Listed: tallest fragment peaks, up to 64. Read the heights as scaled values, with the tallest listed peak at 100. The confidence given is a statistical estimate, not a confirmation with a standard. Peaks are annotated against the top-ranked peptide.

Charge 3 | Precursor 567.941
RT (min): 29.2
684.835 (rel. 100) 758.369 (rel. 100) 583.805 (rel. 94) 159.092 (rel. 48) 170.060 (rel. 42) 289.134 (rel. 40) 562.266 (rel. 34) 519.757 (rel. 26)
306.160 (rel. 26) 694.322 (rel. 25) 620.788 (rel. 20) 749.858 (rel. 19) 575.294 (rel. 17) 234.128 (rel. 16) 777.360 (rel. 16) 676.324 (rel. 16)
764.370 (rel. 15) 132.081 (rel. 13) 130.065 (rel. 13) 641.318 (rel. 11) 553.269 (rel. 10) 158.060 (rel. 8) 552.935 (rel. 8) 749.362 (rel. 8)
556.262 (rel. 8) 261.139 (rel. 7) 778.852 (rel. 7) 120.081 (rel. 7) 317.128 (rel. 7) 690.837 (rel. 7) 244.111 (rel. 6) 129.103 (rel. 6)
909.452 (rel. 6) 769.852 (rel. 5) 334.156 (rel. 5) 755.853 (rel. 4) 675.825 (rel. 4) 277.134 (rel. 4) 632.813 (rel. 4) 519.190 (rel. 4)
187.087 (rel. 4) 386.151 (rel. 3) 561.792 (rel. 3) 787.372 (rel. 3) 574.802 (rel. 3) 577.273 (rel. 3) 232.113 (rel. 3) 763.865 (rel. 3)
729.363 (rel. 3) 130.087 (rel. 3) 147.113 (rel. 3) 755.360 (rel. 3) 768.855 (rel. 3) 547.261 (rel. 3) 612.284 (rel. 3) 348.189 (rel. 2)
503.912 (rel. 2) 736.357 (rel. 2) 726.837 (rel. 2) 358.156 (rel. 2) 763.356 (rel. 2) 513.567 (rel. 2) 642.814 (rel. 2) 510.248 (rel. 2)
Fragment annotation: 684.835 (y11++) | 758.369 (y12++) | 583.805 (y9++) | 159.092 (Imm-W) | 562.266 (parent-NH3+++) | 306.160 (a2) | 749.858 (y12-NH3++) | 575.294 (y9-NH3++) | 676.324 (y11-NH3++) | 641.318 (y10++) | 749.362 (y12-H2O++) | 120.081 (Imm-F) | 129.103 (y1-H2O) | 909.452 (y7) | 334.156 (b2) | 675.825 (y11-H2O++) | 574.802 (y9-H2O++) | 729.363 (y6-NH3) | 130.087 (y1-NH3) | 147.113 (y1) | 348.189 (y3)
Putative peptide: WFSDTRYNQRNSK - 99%
Modified residues: none
Formula: C74H108N24O23
Calculated mass: 1700.8019 Da
Backbone bonds with an ion: 7 of 12
Taxon: Homo sapiens
Measured neutral mass: 1700.801 Da

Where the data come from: The specimen is from Homo sapiens. Sample conditions: strain: U2OS; treatment: untreated; time: 0 h; extract: His10-SUMO-2 conjugate purification (denaturing). Proteins were cut into peptides with trypsin. Fragmentation method: HCD.